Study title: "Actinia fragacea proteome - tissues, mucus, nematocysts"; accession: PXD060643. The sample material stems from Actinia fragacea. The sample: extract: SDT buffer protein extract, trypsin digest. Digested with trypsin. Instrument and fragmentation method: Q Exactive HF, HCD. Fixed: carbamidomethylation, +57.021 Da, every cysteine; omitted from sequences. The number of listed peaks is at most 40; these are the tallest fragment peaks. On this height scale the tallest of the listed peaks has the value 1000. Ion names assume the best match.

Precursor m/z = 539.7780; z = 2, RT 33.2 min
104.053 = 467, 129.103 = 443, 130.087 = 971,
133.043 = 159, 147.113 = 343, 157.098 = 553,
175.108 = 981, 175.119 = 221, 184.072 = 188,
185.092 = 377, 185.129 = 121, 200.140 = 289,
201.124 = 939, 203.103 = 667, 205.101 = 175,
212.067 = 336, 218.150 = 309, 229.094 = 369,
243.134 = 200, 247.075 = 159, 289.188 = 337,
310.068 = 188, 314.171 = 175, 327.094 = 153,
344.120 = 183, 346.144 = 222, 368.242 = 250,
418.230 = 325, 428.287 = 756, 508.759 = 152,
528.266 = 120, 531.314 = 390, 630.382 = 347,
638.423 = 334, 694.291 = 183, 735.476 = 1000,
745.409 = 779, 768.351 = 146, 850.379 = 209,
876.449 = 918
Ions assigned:
  104.053 imm(M)
  129.103 y1-H2O
  130.087 y1-NH3
  147.113 y1
  175.108 a2
  185.092 b2-H2O
  200.140 y2-H2O
  201.124 y2-NH3
  203.103 b2
  218.150 y2
  243.134 int. IE
  247.075 int. MD
  289.188 y3
  314.171 int. IEA
  346.144 int. MDV
  418.230 y4
  531.314 y5
  630.382 y6
  745.409 y7
  876.449 y8
Peptide: TTMDVIEAAK
Match probability: 0.99
Molecular formula: C45H79N11O17S | Calculated monoisotopic mass: 1077.5376 Da | Precursor mass error: +3.6 ppm | Intensity explained: 62% | Bond coverage: 8 of 9 | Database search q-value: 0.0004 | Order taken from the database: none